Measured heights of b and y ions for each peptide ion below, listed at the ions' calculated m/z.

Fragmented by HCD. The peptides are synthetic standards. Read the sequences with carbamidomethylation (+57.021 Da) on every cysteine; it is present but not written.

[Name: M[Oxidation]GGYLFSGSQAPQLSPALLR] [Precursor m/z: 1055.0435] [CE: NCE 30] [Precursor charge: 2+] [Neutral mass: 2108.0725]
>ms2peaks
175.119 <7> "y1";
205.064 <10> "b2";
262.086 <15> "b3";
288.203 <6> "y2";
401.287 <3> "y3";
425.149 <28> "b4";
538.233 <19> "b5";
569.377 <40> "y5";
656.409 <29> "y6";
685.301 <9> "b6";
769.493 <9> "y7";
772.333 <3> "b7";
994.604 <100> "y9";
1044.446 <2> "b10";
1065.641 <33> "y10";
1115.483 <10> "b11";
1193.700 <12> "y11";
1280.732 <10> "y12";
1337.754 <31> "y13";
1424.786 <51> "y14";
1571.854 <32> "y15";
1684.938 <7> "y16"

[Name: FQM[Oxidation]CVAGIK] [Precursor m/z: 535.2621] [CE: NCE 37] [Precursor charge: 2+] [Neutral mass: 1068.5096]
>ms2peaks
147.113 <91> "y1";
260.197 <22> "y2";
276.134 <55> "b2";
317.218 <63> "y3";
324.181 <4> "y6^2";
388.255 <100> "y4";
397.699 <3> "y7^2";
423.170 <12> "b3";
461.728 <4> "y8^2";
487.324 <35> "y5";
647.354 <87> "y6";
682.269 <5> "b5";
794.390 <60> "y7";
922.448 <6> "y8"

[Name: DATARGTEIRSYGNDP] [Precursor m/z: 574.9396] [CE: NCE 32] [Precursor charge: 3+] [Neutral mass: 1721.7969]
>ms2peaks
116.071 <72> "y1";
187.071 <6> "b2";
231.098 <10> "y2";
288.119 <2> "b3";
515.257 <2> "b5";
536.281 <3> "b10^2";
579.797 <2> "b11^2";
661.328 <5> "b12^2";
689.839 <11> "b13^2";
746.861 <47> "b14^2";
768.874 <12> "y14^2";
802.369 <6> "b8";
804.374 <100> "b15^2"

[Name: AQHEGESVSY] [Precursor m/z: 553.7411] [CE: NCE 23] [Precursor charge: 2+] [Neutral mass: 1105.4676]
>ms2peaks
182.081 <41> "y1";
269.113 <100> "y2";
337.162 <2> "b3";
368.182 <2> "y3";
370.154 <2> "b7^2";
419.688 <9> "b8^2";
454.193 <11> "y8^2";
455.214 <2> "y4";
463.204 <27> "b9^2";
466.204 <3> "b4";
652.269 <11> "b6";
739.301 <14> "b7";
838.369 <61> "b8";
907.379 <15> "y8";
925.401 <36> "b9"